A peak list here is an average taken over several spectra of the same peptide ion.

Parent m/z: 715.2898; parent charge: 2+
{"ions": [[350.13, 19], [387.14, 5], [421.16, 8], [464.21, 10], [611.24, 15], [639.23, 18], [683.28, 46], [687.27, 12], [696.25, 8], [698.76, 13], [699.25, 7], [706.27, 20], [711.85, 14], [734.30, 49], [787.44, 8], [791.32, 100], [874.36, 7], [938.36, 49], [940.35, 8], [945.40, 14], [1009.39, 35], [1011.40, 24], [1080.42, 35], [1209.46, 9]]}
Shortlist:
* GYEAAM[+15.9949]GPMDTDR (confidence 0.99)
Mods: oxidation on M6; Chemical formula: C57H88N16O23S2; Calculated mass: 1428.5650 Da; Bonds covered: 6 of 12
Fragment annotation: 791.32 = y7, 734.30 = y6, 938.36 = y8, 683.28 = p-CH4SO²⁺, 1009.39 = y9, 1080.42 = y10, 706.27 = p-H2O²⁺, 350.13 = b3, 639.23 = b6, 611.24 = a6, 945.40 = y9-CH4SO, 1209.46 = y11, 421.16 = b4, 696.25 = b7, 874.36 = y8-CH4SO

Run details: Organism: Zea mays. Fragmentation | CID.